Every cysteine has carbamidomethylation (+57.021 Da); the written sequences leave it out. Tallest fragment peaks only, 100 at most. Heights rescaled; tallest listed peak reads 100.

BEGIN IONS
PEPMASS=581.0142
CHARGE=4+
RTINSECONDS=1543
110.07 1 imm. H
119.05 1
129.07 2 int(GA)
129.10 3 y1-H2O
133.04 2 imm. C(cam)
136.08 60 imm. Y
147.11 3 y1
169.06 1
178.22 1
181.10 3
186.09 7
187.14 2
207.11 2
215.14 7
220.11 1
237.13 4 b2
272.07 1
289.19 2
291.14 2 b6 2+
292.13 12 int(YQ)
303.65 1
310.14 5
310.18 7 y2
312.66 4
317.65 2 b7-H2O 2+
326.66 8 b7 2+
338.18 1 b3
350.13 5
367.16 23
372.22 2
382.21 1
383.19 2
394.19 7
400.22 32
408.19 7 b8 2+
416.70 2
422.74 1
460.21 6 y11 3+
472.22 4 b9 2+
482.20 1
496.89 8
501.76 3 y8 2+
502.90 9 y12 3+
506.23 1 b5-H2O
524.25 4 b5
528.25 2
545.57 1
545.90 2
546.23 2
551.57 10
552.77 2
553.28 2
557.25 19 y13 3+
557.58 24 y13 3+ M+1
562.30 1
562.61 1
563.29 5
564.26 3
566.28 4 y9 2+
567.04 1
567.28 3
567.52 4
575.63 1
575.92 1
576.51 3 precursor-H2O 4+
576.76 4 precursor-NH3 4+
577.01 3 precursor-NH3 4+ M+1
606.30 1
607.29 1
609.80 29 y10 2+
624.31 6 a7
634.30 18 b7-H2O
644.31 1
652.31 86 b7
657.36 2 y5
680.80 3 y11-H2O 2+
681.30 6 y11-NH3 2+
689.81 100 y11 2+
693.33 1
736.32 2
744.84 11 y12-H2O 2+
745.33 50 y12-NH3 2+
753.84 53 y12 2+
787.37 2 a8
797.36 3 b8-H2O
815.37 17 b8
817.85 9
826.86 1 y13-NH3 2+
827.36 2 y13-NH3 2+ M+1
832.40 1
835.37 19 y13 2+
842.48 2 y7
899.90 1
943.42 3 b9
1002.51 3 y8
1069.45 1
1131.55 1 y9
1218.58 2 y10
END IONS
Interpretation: VHTGEGAYQCSECGKSFIYK, probability 99%
Elemental formula: C100H149N27O33S2; Calculated mass: 2320.0253 Da; Share of listed intensity explained: 77%; Cleavages seen: 14 of 19; Order not fixed by the main ion series: V1-H2, G4-E5, G14-K15, S16-I18

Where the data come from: Recorded for this sample: run type: standard. The peptide ions were fragmented by HCD. Source: synthetic peptides.